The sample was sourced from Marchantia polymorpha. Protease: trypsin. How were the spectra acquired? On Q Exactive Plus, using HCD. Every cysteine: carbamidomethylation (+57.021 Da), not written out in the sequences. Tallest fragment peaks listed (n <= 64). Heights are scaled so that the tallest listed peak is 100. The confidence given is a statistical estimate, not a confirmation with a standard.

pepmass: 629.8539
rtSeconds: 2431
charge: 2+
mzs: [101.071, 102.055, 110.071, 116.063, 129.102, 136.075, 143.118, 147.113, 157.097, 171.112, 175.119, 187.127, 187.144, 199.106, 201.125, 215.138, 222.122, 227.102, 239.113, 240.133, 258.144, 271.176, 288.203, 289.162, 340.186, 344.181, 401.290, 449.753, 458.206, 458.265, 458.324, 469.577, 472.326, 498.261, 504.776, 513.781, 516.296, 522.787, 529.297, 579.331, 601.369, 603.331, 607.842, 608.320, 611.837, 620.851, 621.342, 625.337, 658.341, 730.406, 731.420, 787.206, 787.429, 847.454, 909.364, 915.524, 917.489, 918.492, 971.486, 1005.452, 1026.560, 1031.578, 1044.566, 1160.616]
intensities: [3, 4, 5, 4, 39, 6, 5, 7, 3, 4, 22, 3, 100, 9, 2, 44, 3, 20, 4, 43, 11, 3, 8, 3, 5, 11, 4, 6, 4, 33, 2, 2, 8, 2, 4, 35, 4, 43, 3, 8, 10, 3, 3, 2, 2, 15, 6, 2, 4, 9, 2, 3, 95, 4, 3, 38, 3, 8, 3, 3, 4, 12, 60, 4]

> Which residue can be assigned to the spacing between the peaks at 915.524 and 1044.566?
The spacing comes out at 129.042. That corresponds to glutamate (E), residue mass 129.043.

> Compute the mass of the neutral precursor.
1257.693 Da, found by subtracting 1.00728 from the m/z and multiplying the difference by 2.

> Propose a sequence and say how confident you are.
TIEKGEEAILR, probability 99%

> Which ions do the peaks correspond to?
187.144	a2
787.429	y7
1044.566	y9
215.138	b2
240.133	internal EK-H2O
522.787	y9++
915.524	y8
513.781	y9-H2O++
458.265	y8++
175.119	y1
620.851	precursor-H2O++
344.181	b3
258.144	internal EK
601.369	y5
730.406	y6
579.331	y10++
472.326	y4
288.203	y2
621.342	precursor-NH3++
449.753	y8-NH3++
1026.560	y9-H2O
102.055	immonium E
658.341	b6
401.290	y3
529.297	b5
271.176	y2-NH3

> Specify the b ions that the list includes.
b2, b3, b5 and b6.